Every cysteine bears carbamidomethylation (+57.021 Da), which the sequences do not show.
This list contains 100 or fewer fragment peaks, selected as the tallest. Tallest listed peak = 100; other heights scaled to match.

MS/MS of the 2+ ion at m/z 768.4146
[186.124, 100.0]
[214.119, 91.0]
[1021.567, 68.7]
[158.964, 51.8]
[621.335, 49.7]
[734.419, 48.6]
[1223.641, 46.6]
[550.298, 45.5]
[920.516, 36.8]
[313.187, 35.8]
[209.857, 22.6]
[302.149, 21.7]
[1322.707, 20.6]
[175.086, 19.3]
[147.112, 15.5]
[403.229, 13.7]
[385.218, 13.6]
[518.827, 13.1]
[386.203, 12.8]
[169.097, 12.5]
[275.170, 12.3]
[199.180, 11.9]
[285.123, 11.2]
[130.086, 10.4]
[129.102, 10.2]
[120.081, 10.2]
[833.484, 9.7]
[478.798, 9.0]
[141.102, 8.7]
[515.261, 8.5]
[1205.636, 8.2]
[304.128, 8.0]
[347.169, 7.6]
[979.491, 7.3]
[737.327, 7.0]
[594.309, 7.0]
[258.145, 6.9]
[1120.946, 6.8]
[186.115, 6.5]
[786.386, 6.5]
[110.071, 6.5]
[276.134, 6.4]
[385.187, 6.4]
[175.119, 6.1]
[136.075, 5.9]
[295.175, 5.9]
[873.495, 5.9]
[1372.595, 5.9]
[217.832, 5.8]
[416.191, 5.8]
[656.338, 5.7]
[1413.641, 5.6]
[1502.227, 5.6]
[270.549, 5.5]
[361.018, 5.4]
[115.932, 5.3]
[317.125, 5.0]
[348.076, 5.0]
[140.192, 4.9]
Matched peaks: y1 +K (147.11), y2 +Q (275.17), y3 +Q (403.23), y4 +F (550.30), y5 +A (621.34), y6 +L (734.42), y7 +V (833.48), y8 +S (920.52), y9 +T (1021.57), y10 +W[Oxidation] (1223.64), y11 +V (1322.71), b2 +NV (214.12), b3 +V (313.19), b4 +W[Oxidation] (515.26), y1-H2O (129.10), y1-NH3 (130.09), y2-NH3 (258.15), y3-H2O (385.22), y3-NH3 (386.20), y10-H2O (1205.64), b3-H2O (295.18), a2 (186.12), FQ internal (276.13), VW[Oxidation] internal (302.15), W[Oxidation]T internal (304.13), AFQ internal (347.17), imm. F (120.08)
Best hit: NVVW[Oxidation]TSVLAFQQK
Confidence in the match: probable
Modified residues: oxidation on W4 | Elemental formula: C71H110N18O20 | Calculated monoisotopic mass: 1534.8144 Da | Error: +0.2 ppm | Share of listed intensity explained: 71% | Bonds covered: 11 of 12 | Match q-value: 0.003 | Protein match: Putative streptogramin lyase (NVIE_003330, A0A060HCR5) | Species: Nitrososphaera viennensis | Measured neutral mass: 1534.815 Da

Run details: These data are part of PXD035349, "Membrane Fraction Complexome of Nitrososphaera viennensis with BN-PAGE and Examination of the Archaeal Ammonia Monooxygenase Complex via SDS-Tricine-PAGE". This one is from Nitrososphaera viennensis EN76. Sample conditions: strain: EN76; material: membrane fraction; medium: freshwater medium with ammonium chloride and pyruvate; setting: continuous bioreactor culture; extract: n-dodecyl-beta-D-maltoside solubilised membrane proteins, gel bands. The protease used was trypsin. Instrument used: Q Exactive HF. The peak lists were processed by MaxQuant, which moves fragments of known charge to their 1+ m/z.